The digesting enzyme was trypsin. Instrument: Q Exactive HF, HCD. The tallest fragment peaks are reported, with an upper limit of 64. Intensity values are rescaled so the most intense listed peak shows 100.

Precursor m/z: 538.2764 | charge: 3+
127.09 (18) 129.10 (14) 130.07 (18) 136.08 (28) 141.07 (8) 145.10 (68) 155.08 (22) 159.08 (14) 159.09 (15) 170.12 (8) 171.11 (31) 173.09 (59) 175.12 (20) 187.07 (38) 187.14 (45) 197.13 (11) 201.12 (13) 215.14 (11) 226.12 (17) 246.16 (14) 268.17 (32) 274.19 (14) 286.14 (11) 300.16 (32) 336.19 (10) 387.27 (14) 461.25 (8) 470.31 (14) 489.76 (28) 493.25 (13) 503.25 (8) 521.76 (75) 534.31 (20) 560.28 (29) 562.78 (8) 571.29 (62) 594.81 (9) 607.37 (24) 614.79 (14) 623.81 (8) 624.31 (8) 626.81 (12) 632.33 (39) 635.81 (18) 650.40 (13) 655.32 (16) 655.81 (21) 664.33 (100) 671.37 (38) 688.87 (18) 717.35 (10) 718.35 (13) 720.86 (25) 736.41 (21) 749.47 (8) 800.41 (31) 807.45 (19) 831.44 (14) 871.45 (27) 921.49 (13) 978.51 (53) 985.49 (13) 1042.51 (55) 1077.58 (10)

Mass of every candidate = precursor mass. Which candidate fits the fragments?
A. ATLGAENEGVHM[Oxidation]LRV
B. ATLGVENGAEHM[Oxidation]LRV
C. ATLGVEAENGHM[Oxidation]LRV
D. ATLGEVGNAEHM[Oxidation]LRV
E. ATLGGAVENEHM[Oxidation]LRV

It is D, ATLGEVGNAEHM[Oxidation]LRV. The b and y ion matches total 9 for A, 13 for B, 11 for C, 16 for D and 10 for E.

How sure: firm, 99%
Matched peaks: a2 (145.10), b2-H2O (155.08), internal GE-CO (159.08), internal LG (171.11), b2 (173.09), internal GE (187.07), internal TL-CO (187.14), internal TL-H2O (197.13), internal TL (215.14), b3-H2O (268.17), y2 (274.19), internal GEV (286.14), internal LGE (300.16), y5(2+) (336.19), y3 (387.27), y8-CH4SO(2+) (461.25), y4-CH4SO (470.31), y9-CH4SO(2+) (489.76), y8(2+) (493.25), y9(2+) (521.76), y4 (534.31), y10-NH3(2+) (562.78), y10(2+) (571.29), y5-CH4SO (607.37), y11-H2O(2+) (626.81), y12-CH4SO(2+) (632.33), y11(2+) (635.81), y12-H2O(2+) (655.32), y12-NH3(2+) (655.81), y12(2+) (664.33), y5 (671.37), y13-CH4SO(2+) (688.87), y13(2+) (720.86), y6-CH4SO (736.41), y6 (800.41), y7-CH4SO (807.45), y7 (871.45), y8-CH4SO (921.49), y9-CH4SO (978.51), y8 (985.49), y9 (1042.51), y10-CH4SO (1077.58)